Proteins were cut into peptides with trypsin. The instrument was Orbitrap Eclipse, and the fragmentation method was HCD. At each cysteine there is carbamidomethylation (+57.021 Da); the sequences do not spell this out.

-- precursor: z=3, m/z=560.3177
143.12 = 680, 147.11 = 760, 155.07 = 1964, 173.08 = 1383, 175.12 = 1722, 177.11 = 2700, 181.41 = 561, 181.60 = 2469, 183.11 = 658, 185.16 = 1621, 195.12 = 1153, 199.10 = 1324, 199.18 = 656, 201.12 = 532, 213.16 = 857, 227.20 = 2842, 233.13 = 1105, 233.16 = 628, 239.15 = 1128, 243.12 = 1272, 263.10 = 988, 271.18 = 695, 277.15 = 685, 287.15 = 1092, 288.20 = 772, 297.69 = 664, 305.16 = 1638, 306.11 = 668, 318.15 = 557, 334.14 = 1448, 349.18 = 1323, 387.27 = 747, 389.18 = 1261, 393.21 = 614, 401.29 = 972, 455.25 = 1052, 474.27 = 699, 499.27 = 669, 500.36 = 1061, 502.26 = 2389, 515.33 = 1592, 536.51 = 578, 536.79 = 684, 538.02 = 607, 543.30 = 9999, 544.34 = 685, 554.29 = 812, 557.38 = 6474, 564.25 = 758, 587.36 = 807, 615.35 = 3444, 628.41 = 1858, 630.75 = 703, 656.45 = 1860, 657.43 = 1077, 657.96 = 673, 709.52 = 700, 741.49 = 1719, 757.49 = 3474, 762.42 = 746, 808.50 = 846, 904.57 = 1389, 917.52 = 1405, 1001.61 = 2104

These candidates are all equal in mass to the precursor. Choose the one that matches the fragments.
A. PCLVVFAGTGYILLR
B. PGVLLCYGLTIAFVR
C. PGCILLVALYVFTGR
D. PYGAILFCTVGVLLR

D, PYGAILFCTVGVLLR. Per candidate, the matched b and y ions number 3 for A, 1 for B, 1 for C and 13 for D.

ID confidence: secure
Ion assignments: 175.12 = y1, 233.13 = a2, 271.18 = y2-NH3, 288.20 = y2, 318.15 = b3, 389.18 = b4, 401.29 = y3, 474.27 = a5, 500.36 = y4, 502.26 = b5, 557.38 = y5, 587.36 = a6, 615.35 = b6, 656.45 = y6, 757.49 = y7, 762.42 = b7, 917.52 = y8